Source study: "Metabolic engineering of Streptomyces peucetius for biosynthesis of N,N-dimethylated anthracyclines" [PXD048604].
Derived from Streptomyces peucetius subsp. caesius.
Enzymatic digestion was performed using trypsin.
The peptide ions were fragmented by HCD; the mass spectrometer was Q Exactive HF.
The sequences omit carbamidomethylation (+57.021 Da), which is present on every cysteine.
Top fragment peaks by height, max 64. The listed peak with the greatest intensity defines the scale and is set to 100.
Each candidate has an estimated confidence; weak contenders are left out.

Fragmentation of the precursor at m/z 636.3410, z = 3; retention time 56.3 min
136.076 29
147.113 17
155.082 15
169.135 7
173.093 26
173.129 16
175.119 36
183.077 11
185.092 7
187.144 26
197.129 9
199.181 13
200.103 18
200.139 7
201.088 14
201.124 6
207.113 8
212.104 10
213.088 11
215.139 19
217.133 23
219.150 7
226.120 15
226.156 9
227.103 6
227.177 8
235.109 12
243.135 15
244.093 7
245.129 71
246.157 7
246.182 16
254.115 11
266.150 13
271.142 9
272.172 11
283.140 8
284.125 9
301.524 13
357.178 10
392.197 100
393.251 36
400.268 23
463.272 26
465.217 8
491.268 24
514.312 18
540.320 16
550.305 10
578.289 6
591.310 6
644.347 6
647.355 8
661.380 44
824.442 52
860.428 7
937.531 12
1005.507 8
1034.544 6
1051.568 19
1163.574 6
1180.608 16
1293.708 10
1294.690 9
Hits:
1. EAAQTLLENLYFNPKR, probability 99%
PTMs: none
Formula: C86H135N23O26
Calculated mass: 1905.9949 Da
Cleavages seen: 10 of 15
From protein: DNA-directed RNA polymerase subunit beta (rpoB, A0ABY6IC83)
Taxon: Streptomyces peucetius
Residues whose order the peaks leave open: E1-A2, A3-L6, P14-K15
Fragment annotation:
136.076 29 Y immonium
147.113 17 ?
155.082 15 ?
169.135 7 ?
173.093 26 a2
173.129 16 ?
175.119 36 y1
183.077 11 b2-H2O
185.092 7 ?
187.144 26 ?
197.129 9 ?
199.181 13 ?
200.103 18 ?
200.139 7 ?
201.088 14 b2
201.124 6 ?
207.113 8 ?
212.104 10 ?
213.088 11 ?
215.139 19 ?
217.133 23 ?
219.150 7 ?
226.120 15 ?
226.156 9 ?
227.103 6 ?
227.177 8 ?
235.109 12 ?
243.135 15 ?
244.093 7 ?
245.129 71 ?
246.157 7 ?
246.182 16 ?
254.115 11 b3-H2O
266.150 13 ?
271.142 9 internal-AAQ
272.172 11 ?
283.140 8 ?
284.125 9 ?
301.524 13 ?
357.178 10 internal-LEN
392.197 100 ?
393.251 36 ?
400.268 23 y3
463.272 26 ?
465.217 8 ?
491.268 24 ?
514.312 18 y4
540.320 16 ?
550.305 10 ?
578.289 6 ?
591.310 6 ?
644.347 6 y5-NH3
647.355 8 y10^2+
661.380 44 y5
824.442 52 y6
860.428 7 ?
937.531 12 y7
1005.507 8 ?
1034.544 6 y8-NH3
1051.568 19 y8
1163.574 6 y9-NH3
1180.608 16 y9
1293.708 10 y10
1294.690 9 ?